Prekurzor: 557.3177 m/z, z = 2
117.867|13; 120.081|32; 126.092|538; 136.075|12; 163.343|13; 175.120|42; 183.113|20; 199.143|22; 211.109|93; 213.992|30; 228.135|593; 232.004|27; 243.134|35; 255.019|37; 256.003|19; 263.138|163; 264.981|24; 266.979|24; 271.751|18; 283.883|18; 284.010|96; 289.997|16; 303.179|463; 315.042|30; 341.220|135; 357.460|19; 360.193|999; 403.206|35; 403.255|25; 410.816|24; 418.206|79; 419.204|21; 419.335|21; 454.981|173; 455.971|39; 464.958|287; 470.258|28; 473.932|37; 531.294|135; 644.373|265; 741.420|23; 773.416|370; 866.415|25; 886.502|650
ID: [Acetyl]-GKLELLDQR
Probability: 98%
Elemental formula: C48H84N14O16; Calculated mass: 1112.6190 Da; Precursor error: +1.7 ppm; Intensity explained: 50%; Protein: Paraneoplastic antigen-like protein 5 (PNMA5, Q96PV4); Residues: 304-312; Species: Homo sapiens; Neutral mass: 1112.621 Da; Residues the ladder does not order: G1-K2
Peak annotations:
y(1): 175.120
b(2)-NH3: 211.109
b(2): 228.135
internal LE: 243.134
y(2): 303.179
b(3): 341.220
y(3): 418.206
b(4): 470.258
y(4): 531.294
y(5): 644.373
y(6): 773.416
y(7): 886.502

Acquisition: The sample material stems from Homo sapiens. The proteins underwent trypsin digestion. Precursor fragmentation: HCD.